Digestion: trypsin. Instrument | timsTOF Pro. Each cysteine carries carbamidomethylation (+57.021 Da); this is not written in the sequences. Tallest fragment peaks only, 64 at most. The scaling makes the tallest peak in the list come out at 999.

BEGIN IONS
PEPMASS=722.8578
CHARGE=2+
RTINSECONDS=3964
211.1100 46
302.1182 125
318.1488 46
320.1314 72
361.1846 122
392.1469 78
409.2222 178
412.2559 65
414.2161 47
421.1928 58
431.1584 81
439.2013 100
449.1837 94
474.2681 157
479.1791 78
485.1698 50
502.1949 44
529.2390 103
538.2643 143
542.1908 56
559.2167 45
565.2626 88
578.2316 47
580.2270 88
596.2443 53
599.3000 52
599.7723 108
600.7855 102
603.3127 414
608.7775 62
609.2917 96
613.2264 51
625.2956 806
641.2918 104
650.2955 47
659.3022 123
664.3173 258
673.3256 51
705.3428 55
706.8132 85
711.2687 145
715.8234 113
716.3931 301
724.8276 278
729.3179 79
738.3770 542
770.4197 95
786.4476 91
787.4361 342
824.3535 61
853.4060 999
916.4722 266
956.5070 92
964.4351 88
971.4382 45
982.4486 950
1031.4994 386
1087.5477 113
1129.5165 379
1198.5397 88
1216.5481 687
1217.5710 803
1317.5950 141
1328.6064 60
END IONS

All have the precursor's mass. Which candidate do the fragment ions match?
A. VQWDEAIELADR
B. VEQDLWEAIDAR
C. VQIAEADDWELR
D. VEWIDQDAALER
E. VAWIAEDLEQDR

Candidate A. Tally of matched b and y ions: 14 for A, 4 for B, 4 for C, 1 for D and 1 for E.

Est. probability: 99%
Ions assigned:
- 211.1100: b2-NH3
- 361.1846: y3
- 414.2161: b3
- 431.1584: int WDE
- 474.2681: y4
- 502.1949: int WDEA
- 529.2390: b4
- 559.2167: int QWDE
- 600.7855: y10-NH3^2+
- 603.3127: y5
- 609.2917: y10^2+
- 664.3173: y11-H2O^2+
- 673.3256: y11^2+
- 716.3931: y6
- 729.3179: b6
- 787.4361: y7
- 916.4722: y8
- 971.4382: b8
- 1031.4994: y9
- 1217.5710: y10
- 1328.6064: y11-NH3